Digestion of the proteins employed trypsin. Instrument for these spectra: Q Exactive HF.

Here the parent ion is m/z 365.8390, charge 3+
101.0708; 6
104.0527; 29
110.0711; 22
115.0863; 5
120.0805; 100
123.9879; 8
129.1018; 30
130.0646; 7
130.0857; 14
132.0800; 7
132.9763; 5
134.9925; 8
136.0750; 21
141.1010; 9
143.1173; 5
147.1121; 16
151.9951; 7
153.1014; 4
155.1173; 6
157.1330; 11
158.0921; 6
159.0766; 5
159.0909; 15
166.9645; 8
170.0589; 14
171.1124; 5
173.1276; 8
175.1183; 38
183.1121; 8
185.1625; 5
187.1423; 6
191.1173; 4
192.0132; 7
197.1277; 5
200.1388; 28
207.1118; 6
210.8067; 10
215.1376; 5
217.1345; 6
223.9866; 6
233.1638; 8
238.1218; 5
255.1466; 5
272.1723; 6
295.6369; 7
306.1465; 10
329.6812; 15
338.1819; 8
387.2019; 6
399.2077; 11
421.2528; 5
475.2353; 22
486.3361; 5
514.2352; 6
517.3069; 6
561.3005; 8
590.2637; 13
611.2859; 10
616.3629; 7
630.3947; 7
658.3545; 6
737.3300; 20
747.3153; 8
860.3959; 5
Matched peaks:
mz,ion
104.0527,Imm-M
110.0711,Imm-H
120.0805,Imm-F
136.0750,Imm-Y
158.0921,y1-NH3+
175.1183,y1+
238.1218,y3++
295.6369,y4++
338.1819,y2+
475.2353,y3+
590.2637,y4+
737.3300,y5+
Possible peptides:
* MNIFDHYR (prob. 99%)
Modifications: none | Precursor error: -1.4 ppm | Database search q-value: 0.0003 | Observed mass: 1094.495 Da | Residues the ladder does not order: M1-I3